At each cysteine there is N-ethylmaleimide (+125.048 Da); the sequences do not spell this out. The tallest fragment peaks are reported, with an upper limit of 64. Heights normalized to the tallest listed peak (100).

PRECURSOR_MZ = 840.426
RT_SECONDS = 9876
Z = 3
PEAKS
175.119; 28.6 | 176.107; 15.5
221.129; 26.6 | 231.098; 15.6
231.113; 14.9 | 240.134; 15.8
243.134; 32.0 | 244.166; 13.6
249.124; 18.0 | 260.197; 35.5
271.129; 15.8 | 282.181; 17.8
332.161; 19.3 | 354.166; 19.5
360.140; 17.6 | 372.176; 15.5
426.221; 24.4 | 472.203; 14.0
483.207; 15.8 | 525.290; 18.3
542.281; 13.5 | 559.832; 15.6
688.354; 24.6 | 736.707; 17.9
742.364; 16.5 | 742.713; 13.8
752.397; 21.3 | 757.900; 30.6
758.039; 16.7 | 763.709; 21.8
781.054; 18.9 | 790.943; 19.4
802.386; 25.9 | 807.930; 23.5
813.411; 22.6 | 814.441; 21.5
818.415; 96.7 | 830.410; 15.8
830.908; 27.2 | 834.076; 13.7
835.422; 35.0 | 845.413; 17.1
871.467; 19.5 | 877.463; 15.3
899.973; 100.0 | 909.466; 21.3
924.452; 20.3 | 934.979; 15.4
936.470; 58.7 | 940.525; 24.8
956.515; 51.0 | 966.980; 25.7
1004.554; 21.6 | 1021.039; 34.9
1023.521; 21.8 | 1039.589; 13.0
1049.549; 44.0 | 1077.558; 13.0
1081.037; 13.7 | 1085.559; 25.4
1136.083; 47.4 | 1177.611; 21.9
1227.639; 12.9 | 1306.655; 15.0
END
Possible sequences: {"FTTEELGNLSSLATNQARPNDLK": "90%"}
Modified residues: none; Theoretical neutral mass: 2518.2663 Da; Intensity explained: 34%; Cleavages seen: 10 of 22; Neutral mass: 2518.256 Da; Order taken from the database: F1-T2, S10-L12, A13-D21, L22-K23
Fragment matches: a2 221.129 | b2-18 231.113 | b2 249.124 | y2 260.197 | b3-18 332.161 | internal-EEL-18 354.166 | internal-TEE 360.140 | internal-EEL 372.176 | y14^2+ 757.900 | y15^2+ 814.441 | y16^2+ 871.467 | y17^2+ 899.973 | y18^2+ 956.515 | y19^2+ 1021.039 | y20^2+ 1085.559 | y21^2+ 1136.083 | y22-18^2+ 1177.611 | y11 1227.639

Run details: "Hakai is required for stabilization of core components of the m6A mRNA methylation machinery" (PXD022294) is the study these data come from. Biological source: Drosophila melanogaster. Sample details: strain: S2R+; material: cells; genotype: control knockdown (lacZ dsRNA). The protease here was trypsin. These are HCD spectra acquired on Q Exactive Plus.